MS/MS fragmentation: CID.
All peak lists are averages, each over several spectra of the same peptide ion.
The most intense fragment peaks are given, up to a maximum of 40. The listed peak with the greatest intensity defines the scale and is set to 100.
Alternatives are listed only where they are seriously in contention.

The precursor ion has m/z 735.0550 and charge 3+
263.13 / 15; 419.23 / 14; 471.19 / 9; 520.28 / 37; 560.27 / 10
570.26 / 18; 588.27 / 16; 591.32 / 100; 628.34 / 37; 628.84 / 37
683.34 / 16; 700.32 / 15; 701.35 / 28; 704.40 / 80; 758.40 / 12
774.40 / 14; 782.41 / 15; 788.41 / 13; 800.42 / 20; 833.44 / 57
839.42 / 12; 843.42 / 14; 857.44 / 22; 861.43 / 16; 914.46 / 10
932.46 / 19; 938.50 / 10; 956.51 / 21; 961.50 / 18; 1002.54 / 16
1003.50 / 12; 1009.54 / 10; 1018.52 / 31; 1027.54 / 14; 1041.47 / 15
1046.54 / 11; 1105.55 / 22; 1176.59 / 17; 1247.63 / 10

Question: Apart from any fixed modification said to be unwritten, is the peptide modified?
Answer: Modifications to report: none.

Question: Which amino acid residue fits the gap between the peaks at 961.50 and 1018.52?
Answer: Gap of 57.02 observed, consistent with residue mass 57.02 for glycine (G).

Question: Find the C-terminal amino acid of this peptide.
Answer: F (phenylalanine).

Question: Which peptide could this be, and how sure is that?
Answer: {"GWGTSVIVGVAASGQEIATRPF": "99%"}

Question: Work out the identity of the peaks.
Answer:
- y2, 263.13
- y3, 419.23
- b5-H2O, 471.19
- y4, 520.28
- a6, 560.27
- b6-H2O, 570.26
- b6, 588.27
- y5, 591.32
- b7-H2O, 683.34
- b7, 701.35
- y6, 704.40
- b8-H2O, 782.41
- b8, 800.42
- y7, 833.44
- b9-H2O, 839.42
- b9, 857.44
- b10-H2O, 938.50
- b10, 956.51
- y8, 961.50
- y9, 1018.52
- b11, 1027.54
- y10, 1105.55
- y11, 1176.59
- y12, 1247.63

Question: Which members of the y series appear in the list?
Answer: y2, y3, y4, y5, y6, y7, y8, y9, y10, y11 and y12.